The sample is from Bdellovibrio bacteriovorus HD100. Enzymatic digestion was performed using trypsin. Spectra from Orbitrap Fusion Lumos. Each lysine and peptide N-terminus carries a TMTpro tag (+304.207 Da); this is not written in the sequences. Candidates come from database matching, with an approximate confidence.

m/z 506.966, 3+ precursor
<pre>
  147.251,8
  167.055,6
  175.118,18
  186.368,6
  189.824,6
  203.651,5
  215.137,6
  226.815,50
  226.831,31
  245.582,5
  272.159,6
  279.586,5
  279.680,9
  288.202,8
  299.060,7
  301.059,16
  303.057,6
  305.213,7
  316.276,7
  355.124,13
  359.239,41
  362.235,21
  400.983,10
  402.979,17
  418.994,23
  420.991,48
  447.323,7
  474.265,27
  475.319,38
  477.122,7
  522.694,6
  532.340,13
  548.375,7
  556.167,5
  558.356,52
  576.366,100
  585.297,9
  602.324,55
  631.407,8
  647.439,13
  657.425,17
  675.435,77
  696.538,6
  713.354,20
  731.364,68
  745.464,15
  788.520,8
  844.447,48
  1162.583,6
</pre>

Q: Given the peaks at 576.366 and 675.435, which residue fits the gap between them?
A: A residue mass of 99.068, that of valine (V), matches the observed gap of 99.069.

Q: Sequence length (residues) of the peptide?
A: Its length is 11 residues.

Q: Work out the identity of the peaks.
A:
mz,ion
175.118,y1 +R
288.202,y2 +L
359.239,y3 +A
474.265,y4 +D
602.324,y5 +Q
731.364,y6 +E
844.447,y7 +I
362.235,b1 +G
475.319,b2 +L
576.366,b3 +T
675.435,b4 +V
788.520,b5 +I
585.297,y5-NH3
713.354,y6-H2O
558.356,b3-H2O
657.425,b4-H2O
447.323,a2
548.375,a3
647.439,a4
215.137,int LT
305.213,cleaved tag

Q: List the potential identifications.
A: GLTVIEQDALR
ID confidence: high

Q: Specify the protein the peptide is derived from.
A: Ribosomal RNA small subunit methyltransferase A (rsmA, Q6MQ47), residues 87 to 97.

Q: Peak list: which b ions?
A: b1, b2, b3, b4 and b5.

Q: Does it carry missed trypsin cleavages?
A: The peptide contains none.